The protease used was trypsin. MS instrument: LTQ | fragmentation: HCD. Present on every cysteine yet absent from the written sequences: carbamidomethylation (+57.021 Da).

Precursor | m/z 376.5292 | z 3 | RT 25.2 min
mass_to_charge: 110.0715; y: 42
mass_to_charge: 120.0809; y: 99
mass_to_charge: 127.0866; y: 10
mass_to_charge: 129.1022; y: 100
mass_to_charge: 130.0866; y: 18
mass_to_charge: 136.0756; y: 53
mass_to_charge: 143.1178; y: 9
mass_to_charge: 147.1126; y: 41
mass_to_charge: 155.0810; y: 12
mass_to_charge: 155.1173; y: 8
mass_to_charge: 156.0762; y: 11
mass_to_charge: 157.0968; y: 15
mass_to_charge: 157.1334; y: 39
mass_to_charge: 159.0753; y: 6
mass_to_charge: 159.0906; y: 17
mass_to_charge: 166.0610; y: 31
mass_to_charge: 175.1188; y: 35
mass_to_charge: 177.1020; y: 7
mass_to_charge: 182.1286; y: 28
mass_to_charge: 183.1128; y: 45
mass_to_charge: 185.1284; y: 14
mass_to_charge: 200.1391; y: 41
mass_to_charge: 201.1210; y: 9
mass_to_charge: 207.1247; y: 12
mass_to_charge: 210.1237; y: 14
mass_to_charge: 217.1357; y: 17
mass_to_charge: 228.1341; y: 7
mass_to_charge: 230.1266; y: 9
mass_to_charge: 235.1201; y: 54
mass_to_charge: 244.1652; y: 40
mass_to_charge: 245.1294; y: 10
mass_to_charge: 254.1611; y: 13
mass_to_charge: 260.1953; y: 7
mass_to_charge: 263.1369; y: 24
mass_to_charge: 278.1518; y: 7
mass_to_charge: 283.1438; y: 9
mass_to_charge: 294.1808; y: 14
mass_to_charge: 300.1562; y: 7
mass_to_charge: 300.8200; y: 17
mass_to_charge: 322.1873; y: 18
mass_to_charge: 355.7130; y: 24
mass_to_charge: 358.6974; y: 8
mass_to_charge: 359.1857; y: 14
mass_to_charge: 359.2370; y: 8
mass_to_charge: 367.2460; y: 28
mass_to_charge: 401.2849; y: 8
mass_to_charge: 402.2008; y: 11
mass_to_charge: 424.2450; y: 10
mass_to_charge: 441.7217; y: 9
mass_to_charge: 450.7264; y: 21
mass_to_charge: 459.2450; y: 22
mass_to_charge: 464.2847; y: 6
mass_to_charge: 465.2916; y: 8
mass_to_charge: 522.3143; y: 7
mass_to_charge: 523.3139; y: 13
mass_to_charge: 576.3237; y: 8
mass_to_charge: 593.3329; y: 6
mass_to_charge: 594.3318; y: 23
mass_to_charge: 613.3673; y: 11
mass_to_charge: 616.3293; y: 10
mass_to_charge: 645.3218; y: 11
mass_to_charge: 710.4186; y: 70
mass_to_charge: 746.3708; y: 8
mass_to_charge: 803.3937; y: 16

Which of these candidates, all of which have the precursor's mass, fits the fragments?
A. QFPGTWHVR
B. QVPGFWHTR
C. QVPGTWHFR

QVPGTWHFR, listed as C. How many b and y ions does each candidate match? 1 for A, 7 for B and 10 for C.

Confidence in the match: high, 99%
What each peak is: H immonium (110.0715), F immonium (120.0809), W immonium (159.0906), y1 (175.1188), a2 (200.1391), b2-H2O (210.1237), b2 (228.1341), y3^2+ (230.1266), y7^3+ (300.8200), y2 (322.1873), y6^2+ (402.2008), y7-H2O^2+ (441.7217), y7^2+ (450.7264), y3 (459.2450), y4 (645.3218), y5 (746.3708), y6 (803.3937)